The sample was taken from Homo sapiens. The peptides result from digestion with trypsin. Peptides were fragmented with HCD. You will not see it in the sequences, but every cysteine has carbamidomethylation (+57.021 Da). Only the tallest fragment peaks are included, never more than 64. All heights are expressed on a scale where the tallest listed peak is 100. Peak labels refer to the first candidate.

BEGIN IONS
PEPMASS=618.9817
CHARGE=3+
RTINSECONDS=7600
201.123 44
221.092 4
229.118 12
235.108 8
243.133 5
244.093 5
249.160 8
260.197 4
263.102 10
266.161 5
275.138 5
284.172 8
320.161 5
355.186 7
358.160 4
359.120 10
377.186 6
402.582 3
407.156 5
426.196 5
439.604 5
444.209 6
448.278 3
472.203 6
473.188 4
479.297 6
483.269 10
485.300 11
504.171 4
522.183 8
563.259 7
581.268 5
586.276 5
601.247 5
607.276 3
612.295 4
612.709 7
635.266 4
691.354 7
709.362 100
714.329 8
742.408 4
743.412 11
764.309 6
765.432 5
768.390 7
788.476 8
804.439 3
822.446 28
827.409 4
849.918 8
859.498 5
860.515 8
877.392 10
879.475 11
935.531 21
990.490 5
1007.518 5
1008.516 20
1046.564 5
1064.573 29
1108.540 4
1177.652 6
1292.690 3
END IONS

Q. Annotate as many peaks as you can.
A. 284.172 (y2 +HK) | 483.269 (y4 +AQ) | 709.362 (y6 +PE) | 355.186 (y6^2+) | 822.446 (y7 +L) | 935.531 (y8 +L) | 1064.573 (y9 +E) | 1177.652 (y10 +I) | 1292.690 (y11 +D) | 768.390 (y14^2+ +GAD) | 849.918 (y15^2+ +Y) | 320.161 (b2 +[Carbamyl]-IY) | 377.186 (b3 +G) | 266.161 (y2-18) | 691.354 (y6-18) | 804.439 (y7-18) | 1046.564 (y9-18) | 201.123 (int. DI-28) | 221.092 (int. YG) | 229.118 (int. DI) | 243.133 (int. IE) | 244.093 (int. GAD) | 358.160 (int. DIE) | 359.120 (int. GADD) | 407.156 (int. YGAD) | 426.196 (int. PEAQ) | 473.188 (int. DDIE) | 563.259 (int. PEAQH)

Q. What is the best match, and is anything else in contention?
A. [Carbamyl]-IYGADDIELLPEAQHK (99%)

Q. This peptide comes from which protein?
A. C-1-tetrahydrofolate synthase, cytoplasmic (MTHFD1, P11586), residues 833 to 848.

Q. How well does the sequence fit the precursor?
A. The theoretical m/z is 618.9793, which gives an error of +3.9 ppm.